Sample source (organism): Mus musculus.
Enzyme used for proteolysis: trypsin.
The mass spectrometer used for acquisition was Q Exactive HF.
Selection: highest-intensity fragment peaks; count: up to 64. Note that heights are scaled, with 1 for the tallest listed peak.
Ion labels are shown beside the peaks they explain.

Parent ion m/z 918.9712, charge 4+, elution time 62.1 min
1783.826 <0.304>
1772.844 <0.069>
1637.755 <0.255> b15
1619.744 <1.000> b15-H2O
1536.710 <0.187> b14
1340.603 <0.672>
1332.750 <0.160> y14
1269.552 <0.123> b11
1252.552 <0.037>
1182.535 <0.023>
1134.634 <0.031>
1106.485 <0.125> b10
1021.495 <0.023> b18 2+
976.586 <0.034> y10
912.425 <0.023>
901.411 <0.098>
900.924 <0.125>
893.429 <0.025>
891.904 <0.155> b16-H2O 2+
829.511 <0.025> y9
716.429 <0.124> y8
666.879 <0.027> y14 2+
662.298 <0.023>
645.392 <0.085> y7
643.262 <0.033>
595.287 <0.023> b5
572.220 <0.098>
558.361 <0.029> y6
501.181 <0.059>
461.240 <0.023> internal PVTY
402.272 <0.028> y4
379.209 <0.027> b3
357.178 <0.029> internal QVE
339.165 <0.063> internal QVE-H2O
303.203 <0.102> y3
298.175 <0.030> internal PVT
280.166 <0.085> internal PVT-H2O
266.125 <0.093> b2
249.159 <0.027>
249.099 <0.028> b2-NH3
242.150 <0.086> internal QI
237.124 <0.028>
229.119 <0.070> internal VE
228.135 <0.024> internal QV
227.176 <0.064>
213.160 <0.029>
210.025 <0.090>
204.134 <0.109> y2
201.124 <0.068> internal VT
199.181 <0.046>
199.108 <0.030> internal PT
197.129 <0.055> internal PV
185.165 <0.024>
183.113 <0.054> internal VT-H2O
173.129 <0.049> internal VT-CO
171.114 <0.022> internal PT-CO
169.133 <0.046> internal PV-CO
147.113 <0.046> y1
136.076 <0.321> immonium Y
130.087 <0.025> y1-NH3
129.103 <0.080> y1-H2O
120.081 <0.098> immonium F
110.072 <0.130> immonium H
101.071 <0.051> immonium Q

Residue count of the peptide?
Residues: 35.

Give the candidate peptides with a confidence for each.
HQITDTTN[+0.9840]GHYAPVTYIQVEAPTGTFIASGVVVGK
Certainty: 0.90
Lower-ranked matches: none found